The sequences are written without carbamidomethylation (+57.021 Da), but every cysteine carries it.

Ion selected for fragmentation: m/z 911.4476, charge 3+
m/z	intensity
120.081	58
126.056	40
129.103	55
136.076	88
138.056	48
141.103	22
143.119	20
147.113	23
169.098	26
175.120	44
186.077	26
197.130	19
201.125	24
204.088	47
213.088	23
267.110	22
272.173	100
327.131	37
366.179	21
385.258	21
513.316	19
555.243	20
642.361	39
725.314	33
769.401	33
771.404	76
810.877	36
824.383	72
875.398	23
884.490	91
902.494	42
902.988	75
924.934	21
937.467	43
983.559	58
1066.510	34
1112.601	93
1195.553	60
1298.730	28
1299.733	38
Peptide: EHVTEEVIEEPDNVEVIEEQIPR
Est. probability: 99%
PTMs: none
Molecular formula: C117H186N30O45
Calculated monoisotopic mass: 2731.3188 Da
Mass error: +0.8 ppm
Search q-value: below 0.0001
Observed mass: 2731.321 Da
Stretches of unproven order: E1-H2, T4-E6, P11-V14
Annotation: [(175.120, "y1"), (201.125, "VT internal"), (213.088, "PD internal"), (267.110, "b2"), (272.173, "y2"), (327.131, "PDN internal"), (366.179, "b3"), (385.258, "y3"), (513.316, "y4"), (555.243, "PDNVE internal"), (642.361, "y5"), (725.314, "b6"), (769.401, "y13++"), (771.404, "y6"), (810.877, "b14++"), (824.383, "b7"), (875.398, "b15++"), (884.490, "y7"), (924.934, "b16++"), (937.467, "b8"), (983.559, "y8"), (1066.510, "b9"), (1112.601, "y9"), (1195.553, "b10")]

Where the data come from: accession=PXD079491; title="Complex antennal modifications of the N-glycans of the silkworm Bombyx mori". The analysed material came from Bombyx mori. Sample conditions: extract: HILIC glycopeptide enrichment, trypsin in-solution digest. The proteins were cleaved with trypsin. Recorded with HCD fragmentation (instrument: Q Exactive HF).